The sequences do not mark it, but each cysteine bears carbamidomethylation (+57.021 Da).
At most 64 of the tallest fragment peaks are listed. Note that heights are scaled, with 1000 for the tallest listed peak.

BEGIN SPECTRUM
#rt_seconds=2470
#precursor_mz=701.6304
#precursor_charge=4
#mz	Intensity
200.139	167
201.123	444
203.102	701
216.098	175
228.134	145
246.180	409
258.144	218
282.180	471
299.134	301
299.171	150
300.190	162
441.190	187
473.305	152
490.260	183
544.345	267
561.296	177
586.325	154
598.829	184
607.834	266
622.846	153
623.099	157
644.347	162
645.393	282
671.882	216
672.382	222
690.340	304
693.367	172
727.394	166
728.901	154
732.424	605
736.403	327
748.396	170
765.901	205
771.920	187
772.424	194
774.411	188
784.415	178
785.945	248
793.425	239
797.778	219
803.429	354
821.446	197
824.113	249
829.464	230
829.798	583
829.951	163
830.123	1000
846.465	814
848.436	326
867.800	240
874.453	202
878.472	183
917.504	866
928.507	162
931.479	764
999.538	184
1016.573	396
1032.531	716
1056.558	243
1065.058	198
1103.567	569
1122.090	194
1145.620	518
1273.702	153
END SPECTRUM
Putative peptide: TTNPTAKRQFVQSAKEVANSTANLVK
Certainty: near certain, 99%
Theoretical neutral mass: 2802.4988 Da; Error: -2.2 ppm; Residues whose order the peaks leave open: P4-F10, Q12-A14, N23-L24, V25-K26
Interpreted peaks: 203.102 [b2], 246.180 [y2], 299.134 [b3-H2O], 299.171 [int. ANL], 473.305 [y4], 544.345 [y5], 622.846 [b11^2], 645.393 [y6], 732.424 [y7], 765.901 [b14^2], 771.920 [y15-NH3^2], 772.424 [y15-NH3^2+i], 821.446 [b15-NH3^2], 829.798 [y23^3], 829.951 [b15^2], 846.465 [y8], 867.800 [y24^3], 917.504 [y9], 999.538 [y10-NH3], 1016.573 [y10], 1122.090 [b21-NH3^2], 1145.620 [b10], 1273.702 [y12]

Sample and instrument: Sample: Homo sapiens. Experimental condition: clinical group: rheumatoid arthritis; material: CD14+ monocytes; method: LC-MS/MS Q Exactive. Protease used: trypsin. Fragmentation | HCD.